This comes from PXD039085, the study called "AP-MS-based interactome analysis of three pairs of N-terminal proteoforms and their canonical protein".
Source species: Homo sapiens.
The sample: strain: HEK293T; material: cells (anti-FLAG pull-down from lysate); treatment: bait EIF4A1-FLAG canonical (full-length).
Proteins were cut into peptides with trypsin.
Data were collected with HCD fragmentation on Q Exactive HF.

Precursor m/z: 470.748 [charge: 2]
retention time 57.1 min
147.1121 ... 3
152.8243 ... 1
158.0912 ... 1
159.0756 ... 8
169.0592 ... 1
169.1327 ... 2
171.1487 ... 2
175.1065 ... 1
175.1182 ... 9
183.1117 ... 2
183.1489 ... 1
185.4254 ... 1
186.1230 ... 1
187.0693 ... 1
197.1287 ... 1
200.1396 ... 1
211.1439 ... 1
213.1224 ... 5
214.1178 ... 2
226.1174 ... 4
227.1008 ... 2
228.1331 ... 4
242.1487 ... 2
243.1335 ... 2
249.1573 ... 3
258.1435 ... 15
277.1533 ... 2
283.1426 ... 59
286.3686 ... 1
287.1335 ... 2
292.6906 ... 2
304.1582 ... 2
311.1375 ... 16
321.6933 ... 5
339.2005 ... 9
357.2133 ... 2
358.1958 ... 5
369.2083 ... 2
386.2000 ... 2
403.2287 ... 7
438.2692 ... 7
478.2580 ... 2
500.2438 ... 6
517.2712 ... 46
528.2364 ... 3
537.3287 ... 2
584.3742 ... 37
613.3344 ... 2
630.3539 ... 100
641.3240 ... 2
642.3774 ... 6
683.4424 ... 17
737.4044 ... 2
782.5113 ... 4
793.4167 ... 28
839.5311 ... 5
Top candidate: FYINVER
Estimated probability: 99%
Other candidates: none in contention
Share of listed intensity explained: 63%
Backbone bonds with an ion: 6 of 6
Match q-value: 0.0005
Cleavage: one end was not made by the enzyme
Order taken from the database: none
Matched peaks:
  158.0912 y(1)-NH3
  175.1182 y(1)
  186.1230 NV-CO internal
  200.1396 IN-CO internal
  214.1178 NV internal
  228.1331 IN internal
  249.1573 YI-CO internal
  277.1533 YI internal
  283.1426 a(2)
  287.1335 y(2)-NH3
  304.1582 y(2)
  311.1375 b(2)
  386.2000 y(3)-NH3
  403.2287 y(3)
  500.2438 y(4)-NH3
  517.2712 y(4)
  630.3539 y(5)
  793.4167 y(6)